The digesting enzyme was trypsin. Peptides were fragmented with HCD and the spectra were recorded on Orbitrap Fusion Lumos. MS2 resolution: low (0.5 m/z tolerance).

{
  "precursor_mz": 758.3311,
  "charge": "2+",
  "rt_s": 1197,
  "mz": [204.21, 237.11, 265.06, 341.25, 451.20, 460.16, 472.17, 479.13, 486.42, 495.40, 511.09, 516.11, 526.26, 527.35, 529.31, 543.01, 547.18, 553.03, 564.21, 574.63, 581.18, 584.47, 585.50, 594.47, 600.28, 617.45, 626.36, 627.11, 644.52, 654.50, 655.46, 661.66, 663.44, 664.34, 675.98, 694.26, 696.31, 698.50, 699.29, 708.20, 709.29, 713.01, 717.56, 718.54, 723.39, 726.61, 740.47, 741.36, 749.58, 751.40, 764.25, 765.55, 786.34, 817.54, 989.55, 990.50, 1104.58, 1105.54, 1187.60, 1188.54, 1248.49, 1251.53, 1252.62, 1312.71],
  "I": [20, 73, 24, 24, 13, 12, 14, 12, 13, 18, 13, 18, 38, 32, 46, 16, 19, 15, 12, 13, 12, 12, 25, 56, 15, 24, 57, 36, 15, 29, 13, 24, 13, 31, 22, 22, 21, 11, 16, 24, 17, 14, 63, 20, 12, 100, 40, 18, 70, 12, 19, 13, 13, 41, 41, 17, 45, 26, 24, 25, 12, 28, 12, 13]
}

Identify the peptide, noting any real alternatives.
TYM(ox)DGDYKGQHGK
Estimated probability: 99%
Next best: none

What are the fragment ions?
204.21 -> y2, 237.11 -> a2, 265.06 -> b2, 341.25 -> y3, 495.40 -> y9^2+, 526.26 -> y5, 553.03 -> y10^2+, 584.47 -> b5, 626.36 -> y11^2+, 654.50 -> y6, 655.46 -> y6 isotope, 699.29 -> b6, 708.20 -> y12^2+, 749.58 -> precursor-18^2+, 817.54 -> y7, 989.55 -> y9, 1104.58 -> y10, 1105.54 -> y10 isotope, 1251.53 -> y11, 1252.62 -> y11 isotope, 1312.71 -> b11